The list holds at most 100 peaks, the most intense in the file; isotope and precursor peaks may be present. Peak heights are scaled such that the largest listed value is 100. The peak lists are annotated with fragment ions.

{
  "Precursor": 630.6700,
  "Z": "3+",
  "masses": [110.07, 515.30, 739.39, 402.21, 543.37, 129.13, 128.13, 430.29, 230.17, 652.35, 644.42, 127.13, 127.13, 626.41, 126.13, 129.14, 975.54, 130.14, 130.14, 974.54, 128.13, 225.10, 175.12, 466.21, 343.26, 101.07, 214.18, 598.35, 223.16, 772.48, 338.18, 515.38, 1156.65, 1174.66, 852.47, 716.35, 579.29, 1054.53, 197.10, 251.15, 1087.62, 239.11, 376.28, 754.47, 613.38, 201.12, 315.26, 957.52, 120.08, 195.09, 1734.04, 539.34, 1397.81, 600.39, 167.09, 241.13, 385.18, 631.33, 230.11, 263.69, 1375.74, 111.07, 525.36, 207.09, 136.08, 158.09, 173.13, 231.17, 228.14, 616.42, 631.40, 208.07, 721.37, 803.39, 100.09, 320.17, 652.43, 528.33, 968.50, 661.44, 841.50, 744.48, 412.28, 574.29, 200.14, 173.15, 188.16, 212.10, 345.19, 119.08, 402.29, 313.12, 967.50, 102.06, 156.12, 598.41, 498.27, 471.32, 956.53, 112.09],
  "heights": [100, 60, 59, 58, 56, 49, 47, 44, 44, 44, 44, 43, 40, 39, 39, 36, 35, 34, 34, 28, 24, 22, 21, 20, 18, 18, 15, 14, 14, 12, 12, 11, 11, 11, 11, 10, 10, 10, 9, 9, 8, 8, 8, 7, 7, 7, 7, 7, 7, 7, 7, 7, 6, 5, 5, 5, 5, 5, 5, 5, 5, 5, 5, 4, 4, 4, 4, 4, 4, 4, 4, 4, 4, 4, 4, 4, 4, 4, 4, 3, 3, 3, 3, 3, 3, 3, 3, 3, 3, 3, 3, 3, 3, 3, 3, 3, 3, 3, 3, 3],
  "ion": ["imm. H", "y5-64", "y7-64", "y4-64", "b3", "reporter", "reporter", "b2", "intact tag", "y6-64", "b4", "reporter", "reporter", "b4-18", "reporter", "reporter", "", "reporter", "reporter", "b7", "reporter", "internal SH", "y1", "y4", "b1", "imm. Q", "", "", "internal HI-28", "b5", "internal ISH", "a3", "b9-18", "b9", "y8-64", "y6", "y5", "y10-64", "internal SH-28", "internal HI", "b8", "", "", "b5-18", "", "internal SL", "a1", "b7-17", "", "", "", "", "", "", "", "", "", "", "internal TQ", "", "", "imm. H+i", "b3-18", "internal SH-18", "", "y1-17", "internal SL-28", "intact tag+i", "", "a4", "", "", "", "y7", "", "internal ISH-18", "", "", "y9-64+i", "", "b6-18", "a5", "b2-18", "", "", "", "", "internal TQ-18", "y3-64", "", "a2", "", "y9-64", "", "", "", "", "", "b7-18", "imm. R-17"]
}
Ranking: {"[TMT6plex]-LSLTQSDISHIGSM[Oxidation]R": 0.99}
Mods: a TMT 6/10/11-plex tag on the N-terminus and oxidation on M14 | Elemental formula: C76[13C]4H137N22[15N]O27S | Cleavages seen: 11 of 14 | Species: Homo sapiens | Neutral mass: 1888.988 Da

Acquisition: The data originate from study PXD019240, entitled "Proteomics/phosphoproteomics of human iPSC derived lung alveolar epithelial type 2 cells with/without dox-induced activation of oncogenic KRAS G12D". Source organism: Homo sapiens. Conditions of this sample: strain: iPSC line with NKX2-1 GFP and SFTPC tdTomato reporters; material: iPSC-derived alveolar epithelial type 2 cells; genotype: doxycycline-inducible KRAS G12D in AAVS1; extract: whole proteome; tmt mix: doxycycline vs vehicle. Enzyme: trypsin. Source instrument: Q Exactive HF-X. Fragment m/z values are singly charged equivalents where a charge could be assigned, and as recorded otherwise.